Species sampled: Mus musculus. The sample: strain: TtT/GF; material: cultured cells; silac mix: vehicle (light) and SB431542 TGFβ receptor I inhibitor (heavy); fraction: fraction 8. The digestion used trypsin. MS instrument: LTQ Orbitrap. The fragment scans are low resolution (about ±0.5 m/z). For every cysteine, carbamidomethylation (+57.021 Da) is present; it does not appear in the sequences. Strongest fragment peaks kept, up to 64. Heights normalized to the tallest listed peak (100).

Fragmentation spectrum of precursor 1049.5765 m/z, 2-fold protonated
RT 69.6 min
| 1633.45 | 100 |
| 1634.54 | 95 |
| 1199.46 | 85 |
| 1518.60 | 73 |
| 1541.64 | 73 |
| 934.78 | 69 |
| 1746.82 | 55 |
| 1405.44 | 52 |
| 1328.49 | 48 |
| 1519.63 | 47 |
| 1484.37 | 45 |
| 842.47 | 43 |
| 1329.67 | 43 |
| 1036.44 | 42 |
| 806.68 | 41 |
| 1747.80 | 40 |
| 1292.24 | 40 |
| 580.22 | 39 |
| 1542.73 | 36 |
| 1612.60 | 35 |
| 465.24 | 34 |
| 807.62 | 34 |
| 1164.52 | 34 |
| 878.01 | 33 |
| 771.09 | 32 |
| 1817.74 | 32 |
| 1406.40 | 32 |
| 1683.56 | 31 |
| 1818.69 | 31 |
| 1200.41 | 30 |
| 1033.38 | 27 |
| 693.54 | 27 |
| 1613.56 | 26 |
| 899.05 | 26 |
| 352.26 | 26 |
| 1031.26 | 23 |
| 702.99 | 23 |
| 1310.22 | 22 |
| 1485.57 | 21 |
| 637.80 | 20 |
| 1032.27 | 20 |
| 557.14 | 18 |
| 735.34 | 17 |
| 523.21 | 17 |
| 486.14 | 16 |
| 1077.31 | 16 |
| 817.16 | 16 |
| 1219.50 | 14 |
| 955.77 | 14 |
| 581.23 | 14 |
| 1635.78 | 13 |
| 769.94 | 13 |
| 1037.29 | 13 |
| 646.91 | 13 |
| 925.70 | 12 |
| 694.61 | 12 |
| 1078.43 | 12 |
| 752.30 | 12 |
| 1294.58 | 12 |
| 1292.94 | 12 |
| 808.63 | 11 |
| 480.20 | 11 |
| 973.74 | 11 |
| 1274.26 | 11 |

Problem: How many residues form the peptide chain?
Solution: Length: 20 residues.

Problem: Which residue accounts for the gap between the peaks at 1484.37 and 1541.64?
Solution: gap=57.27; residue=glycine (G); residue mass=57.02

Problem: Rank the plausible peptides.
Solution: MVLAAAGGVEHQQLLDLAQK[+6.0201] (0.99)

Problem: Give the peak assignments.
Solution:
y3: 352.26
y4: 465.24
y5: 580.22
y10: 1199.46
y11: 1328.49
y13: 1484.37
y14: 1541.64
y14^2+: 771.09
y15: 1612.60
y15^2+: 806.68
y16: 1683.56
y16^2+: 842.47
y17^2+: 878.01
b5: 486.14
b6: 557.14
b9: 769.94
b10: 899.05
b11: 1036.44
b12: 1164.52
b13: 1292.24
b13^2+: 646.91
b14: 1405.44
b15: 1518.60
b16: 1633.45
b16^2+: 817.16
b17: 1746.82
b18: 1817.74
b9-H2O: 752.30
b13-H2O: 1274.26
y5 iso1: 581.23
b11 iso1: 1037.29
y10 iso1: 1200.41
y11 iso1: 1329.67
b14 iso1: 1406.40
y13 iso1: 1485.57
b15 iso1: 1519.63
y14 iso1: 1542.73
y15 iso1: 1613.56
b16 iso1: 1634.54
b17 iso1: 1747.80
b18 iso1: 1818.69

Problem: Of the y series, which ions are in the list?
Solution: y3, y4, y5, y10, y11, y13, y14, y15, y16 and y17.